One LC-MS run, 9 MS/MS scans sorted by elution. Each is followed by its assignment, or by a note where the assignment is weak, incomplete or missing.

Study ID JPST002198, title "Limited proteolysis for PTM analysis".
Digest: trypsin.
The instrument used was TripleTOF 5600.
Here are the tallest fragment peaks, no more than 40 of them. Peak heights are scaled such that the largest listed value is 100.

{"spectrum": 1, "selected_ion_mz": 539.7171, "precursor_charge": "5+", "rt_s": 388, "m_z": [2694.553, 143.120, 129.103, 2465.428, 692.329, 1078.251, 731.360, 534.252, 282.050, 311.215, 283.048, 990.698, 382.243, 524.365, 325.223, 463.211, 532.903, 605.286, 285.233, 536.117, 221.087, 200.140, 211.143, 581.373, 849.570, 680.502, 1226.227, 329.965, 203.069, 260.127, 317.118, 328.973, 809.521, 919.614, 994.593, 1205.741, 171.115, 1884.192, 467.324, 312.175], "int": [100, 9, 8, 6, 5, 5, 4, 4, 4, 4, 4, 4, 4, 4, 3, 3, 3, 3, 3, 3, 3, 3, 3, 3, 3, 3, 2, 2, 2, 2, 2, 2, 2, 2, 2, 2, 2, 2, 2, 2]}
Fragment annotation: none
Call: unidentified

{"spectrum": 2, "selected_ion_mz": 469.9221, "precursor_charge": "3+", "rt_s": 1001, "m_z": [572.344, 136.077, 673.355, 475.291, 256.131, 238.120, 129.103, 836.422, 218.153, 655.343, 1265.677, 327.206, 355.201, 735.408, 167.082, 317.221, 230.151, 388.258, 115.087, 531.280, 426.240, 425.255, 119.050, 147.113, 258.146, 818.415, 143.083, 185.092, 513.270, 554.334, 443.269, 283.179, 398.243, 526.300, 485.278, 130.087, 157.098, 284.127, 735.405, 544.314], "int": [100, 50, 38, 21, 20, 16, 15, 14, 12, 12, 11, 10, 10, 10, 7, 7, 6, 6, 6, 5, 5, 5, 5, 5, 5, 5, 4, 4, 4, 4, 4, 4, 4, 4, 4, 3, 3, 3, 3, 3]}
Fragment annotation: none
Call: no confident match

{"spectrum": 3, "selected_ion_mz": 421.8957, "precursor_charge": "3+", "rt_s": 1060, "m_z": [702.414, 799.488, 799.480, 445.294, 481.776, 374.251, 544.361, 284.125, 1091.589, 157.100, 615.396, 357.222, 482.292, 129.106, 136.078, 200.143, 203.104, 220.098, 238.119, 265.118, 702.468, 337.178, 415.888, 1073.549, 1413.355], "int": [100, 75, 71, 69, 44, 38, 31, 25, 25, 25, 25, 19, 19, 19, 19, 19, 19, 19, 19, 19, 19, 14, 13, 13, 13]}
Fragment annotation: immonium Y (136.078), b3-H2O (284.125), y3-NH3 (357.222), y3 (374.251), precursor-H2O 3+ (415.888), y4 (445.294), y9 2+ (481.776), y5 (544.361), y6 (615.396), y8 (799.480), y10 (1091.589)
Call: ATEYPSAVAKAR
Match confidence: almost certain, 99%
Also possible: n/a
Chemical formula: C55H90N16O18; Matched intensity: 49%; Protein match: Large ribosomal subunit protein uL22 (rplV, P9WHC1); Residues: 7-18; Species: Mycobacterium tuberculosis

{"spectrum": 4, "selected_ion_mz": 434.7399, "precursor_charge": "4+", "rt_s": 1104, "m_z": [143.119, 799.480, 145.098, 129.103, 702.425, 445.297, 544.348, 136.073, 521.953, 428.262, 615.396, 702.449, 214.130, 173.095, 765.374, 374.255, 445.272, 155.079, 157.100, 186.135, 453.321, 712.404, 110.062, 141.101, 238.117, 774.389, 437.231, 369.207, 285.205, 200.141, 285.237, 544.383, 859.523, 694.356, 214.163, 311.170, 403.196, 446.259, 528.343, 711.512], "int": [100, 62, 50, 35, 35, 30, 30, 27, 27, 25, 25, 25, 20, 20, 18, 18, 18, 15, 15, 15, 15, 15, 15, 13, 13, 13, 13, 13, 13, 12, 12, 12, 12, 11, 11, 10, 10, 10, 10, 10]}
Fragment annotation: immonium Y (136.073), a2 (145.098), b2-H2O (155.079), b2 (173.095), internal KA (200.141), y3 (374.255), y4-NH3 (428.262), y15 3+ (521.953), y5 (544.348), y6 (615.396), y7 (702.425), b8 (774.389), y8 (799.480)
Call: TAATKATEYPSAVAKAR
Match confidence: highly likely, 90%
Also possible: n/a
Chemical formula: C75H126N22O25; Matched intensity: 42%; Protein match: Large ribosomal subunit protein uL22 (rplV, P9WHC1); Residues: 2-18; Species: Mycobacterium tuberculosis

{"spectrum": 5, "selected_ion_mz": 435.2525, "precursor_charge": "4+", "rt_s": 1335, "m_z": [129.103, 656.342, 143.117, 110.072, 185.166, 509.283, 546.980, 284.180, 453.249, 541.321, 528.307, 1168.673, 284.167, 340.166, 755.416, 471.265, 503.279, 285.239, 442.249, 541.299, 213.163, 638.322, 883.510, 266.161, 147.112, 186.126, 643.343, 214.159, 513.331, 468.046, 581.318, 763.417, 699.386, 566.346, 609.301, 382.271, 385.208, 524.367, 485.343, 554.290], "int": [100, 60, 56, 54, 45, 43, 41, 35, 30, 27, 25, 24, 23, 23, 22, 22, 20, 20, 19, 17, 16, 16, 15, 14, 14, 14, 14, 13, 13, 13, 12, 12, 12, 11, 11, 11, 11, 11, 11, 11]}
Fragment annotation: immonium H (110.072), y1-H2O (129.103), y1 (147.112), a2 (185.166), internal GK (186.126), b2 (213.163), y2-H2O (266.161), y2 (284.167), b4 (385.208), y4 (442.249), y15 3+ (509.283), y5 (541.299), y16 3+ (546.980), y6-H2O (638.322), y6 (656.342), y7 (755.416), y15 2+ (763.417), y8 (883.510), y11 (1168.673)
Call: VLGDGKLTAKVDVSAHK
Match confidence: almost certain, 99%
Also possible: n/a
Chemical formula: C76H132N22O24; Matched intensity: 58%; Protein match: Large ribosomal subunit protein uL15 (rplO, P9WHD7); Residues: 111-127; Species: Mycobacterium tuberculosis

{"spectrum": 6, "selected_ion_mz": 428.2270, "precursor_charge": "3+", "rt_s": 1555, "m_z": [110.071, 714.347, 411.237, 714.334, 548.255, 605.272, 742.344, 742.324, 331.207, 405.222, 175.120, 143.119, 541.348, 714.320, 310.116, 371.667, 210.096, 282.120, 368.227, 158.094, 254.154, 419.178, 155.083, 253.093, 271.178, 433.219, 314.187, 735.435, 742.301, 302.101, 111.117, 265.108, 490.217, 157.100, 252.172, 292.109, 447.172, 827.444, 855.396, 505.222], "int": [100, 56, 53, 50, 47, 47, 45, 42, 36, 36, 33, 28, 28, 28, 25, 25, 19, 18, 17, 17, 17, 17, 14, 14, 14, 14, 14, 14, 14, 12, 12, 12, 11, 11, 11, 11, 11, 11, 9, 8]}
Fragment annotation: immonium H (110.071), internal PG (155.083), y1-NH3 (158.094), y1 (175.120), internal HD (253.093), y5 2+ (271.178), internal HDG (310.116), y3-NH3 (314.187), y3 (331.207), b7 2+ (371.667), y4-NH3 (411.237), b4 (433.219), internal HDGH (447.172), y5 (541.348), b5 (548.255), b6 (605.272), a7 (714.334), y7 (735.435), b7 (742.324), b8 (855.396)
Call: (pyro)-QLAHDGHLPGVR
Match confidence: more likely than not, 80%
Also possible: n/a

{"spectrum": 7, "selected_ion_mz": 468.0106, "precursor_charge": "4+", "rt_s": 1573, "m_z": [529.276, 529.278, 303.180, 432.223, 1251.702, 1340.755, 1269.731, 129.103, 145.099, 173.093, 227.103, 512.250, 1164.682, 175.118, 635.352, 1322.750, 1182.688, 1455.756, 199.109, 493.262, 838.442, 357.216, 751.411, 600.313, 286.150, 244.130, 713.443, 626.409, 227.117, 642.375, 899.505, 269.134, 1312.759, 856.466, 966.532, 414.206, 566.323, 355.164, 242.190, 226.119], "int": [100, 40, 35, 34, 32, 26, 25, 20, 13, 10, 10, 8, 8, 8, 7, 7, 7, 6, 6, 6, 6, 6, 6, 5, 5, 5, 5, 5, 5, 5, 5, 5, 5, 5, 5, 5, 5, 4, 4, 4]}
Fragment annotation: a2 (145.099), b2 (173.093), y1 (175.118), internal PE-CO (199.109), internal PE (227.103), internal LK (242.190), internal KD (244.130), y2-NH3 (286.150), y2 (303.180), internal PEQ (355.164), internal LKD (357.216), y3-H2O (414.206), y3 (432.223), y4-NH3 (512.250), y4 (529.276), y15 3+ (566.323), y5 (600.313), b12 2+ (635.352), b6 (642.375), b11-H2O (1164.682), b11 (1182.688), b12-H2O (1251.702), b12 (1269.731), a13 (1312.759), b13-H2O (1322.750), b13 (1340.755), y13 (1455.756)
Call: TALKDIIRSPSSAPEQR
Match confidence: almost certain, 98%
Also possible: n/a
Chemical formula: C79H137N25O27; Matched intensity: 77%; Protein match: Small ribosomal subunit protein uS14A (rpsN, P9WH59); Residues: 25-41; Species: Mycobacterium tuberculosis

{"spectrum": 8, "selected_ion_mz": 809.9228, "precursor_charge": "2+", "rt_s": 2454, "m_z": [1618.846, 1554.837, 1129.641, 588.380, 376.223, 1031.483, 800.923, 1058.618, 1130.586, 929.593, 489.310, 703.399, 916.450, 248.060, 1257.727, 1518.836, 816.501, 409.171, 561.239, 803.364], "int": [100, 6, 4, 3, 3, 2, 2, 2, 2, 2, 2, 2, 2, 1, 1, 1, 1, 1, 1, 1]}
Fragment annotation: y3 (376.223), y4 (489.310), b4 (561.239), y5 (588.380), y6 (703.399), precursor-H2O 2+ (800.923), b6 (803.364), y7 (816.501), b7 (916.450), y8 (929.593), b8 (1031.483), y9 (1058.618), y10 (1129.641), precursor (1618.846)
Call: M(ox)NK(succ)AELIDVLTQK
Match confidence: almost certain, 99%
Also possible: n/a
Chemical formula: C69H119N17O25S; Matched intensity: 91%; Protein match: DNA-binding protein HupB (hupB, P9WMK7); Residues: 3-15; Species: Mycobacterium tuberculosis

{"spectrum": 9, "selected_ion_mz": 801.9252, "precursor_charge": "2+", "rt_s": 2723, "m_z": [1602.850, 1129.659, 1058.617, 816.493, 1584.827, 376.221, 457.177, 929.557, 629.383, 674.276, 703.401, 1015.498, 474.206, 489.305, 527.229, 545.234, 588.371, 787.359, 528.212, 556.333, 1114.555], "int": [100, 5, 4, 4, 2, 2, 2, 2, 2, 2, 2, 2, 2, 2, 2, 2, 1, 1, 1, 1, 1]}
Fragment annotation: y3 (376.221), b3-NH3 (457.177), b3 (474.206), y4 (489.305), b4-H2O (527.229), b4-NH3 (528.212), b4 (545.234), y5 (588.371), b5 (674.276), y6 (703.401), b6 (787.359), y7 (816.493), y8 (929.557), y9 (1058.617), b9 (1114.555), y10 (1129.659), precursor (1602.850)
Call: MNK(succ)AELIDVLTQK
Match confidence: almost certain, 99%
Also possible: n/a
Chemical formula: C69H119N17O24S; Matched intensity: 95%; Protein match: DNA-binding protein HupB (hupB, P9WMK7); Residues: 3-15; Species: Mycobacterium tuberculosis